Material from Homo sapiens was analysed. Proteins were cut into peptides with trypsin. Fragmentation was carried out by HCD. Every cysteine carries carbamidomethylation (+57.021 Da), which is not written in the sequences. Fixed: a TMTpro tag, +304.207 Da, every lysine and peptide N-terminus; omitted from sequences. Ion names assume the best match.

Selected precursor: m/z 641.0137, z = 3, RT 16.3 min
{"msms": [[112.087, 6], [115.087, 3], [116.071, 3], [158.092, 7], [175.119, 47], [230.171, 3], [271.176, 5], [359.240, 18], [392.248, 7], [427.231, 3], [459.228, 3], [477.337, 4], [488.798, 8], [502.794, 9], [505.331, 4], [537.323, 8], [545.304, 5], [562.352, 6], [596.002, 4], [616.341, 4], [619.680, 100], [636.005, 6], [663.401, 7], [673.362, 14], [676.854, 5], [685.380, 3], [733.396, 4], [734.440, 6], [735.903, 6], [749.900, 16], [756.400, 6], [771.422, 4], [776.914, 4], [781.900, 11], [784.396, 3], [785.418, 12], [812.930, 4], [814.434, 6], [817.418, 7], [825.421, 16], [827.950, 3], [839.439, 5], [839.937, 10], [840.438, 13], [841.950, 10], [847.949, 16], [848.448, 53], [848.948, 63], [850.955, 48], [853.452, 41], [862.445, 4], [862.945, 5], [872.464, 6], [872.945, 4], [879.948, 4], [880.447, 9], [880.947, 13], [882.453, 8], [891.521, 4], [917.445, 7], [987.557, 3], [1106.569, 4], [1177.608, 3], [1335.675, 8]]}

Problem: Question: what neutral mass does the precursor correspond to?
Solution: The calculation (m/z − 1.00728) × 3 returns 1920.019 Da.

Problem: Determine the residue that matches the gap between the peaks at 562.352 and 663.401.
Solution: The distance between the peaks is 101.049, which fits the residue mass of threonine (T), 101.048.

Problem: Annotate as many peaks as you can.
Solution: 112.09 -> imm(R-NH3) | 158.09 -> y1-NH3 | 175.12 -> y1 | 271.18 -> y2-NH3 | 359.24 -> y3 | 392.25 -> b1 | 427.23 -> y9-CH4SO++ | 459.23 -> y9++ | 477.34 -> a2 | 502.79 -> b7++ | 505.33 -> b2 | 545.30 -> y5 | 562.35 -> b3 | 616.34 -> y6 | 619.68 -> p-CH4SO+++ | 663.40 -> b4 | 673.36 -> y7 | 734.44 -> b5 | 756.40 -> y8-CH4SO | 781.90 -> b13++ | 817.42 -> b14++ | 853.45 -> y9-CH4SO | 917.45 -> y9 | 987.56 -> b7-NH3

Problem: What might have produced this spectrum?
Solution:
1. SIGTANRPM(+15.99)GAGEALR (99%)

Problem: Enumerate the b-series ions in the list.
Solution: b1, b2, b3, b4, b5, b7, b13 and b14.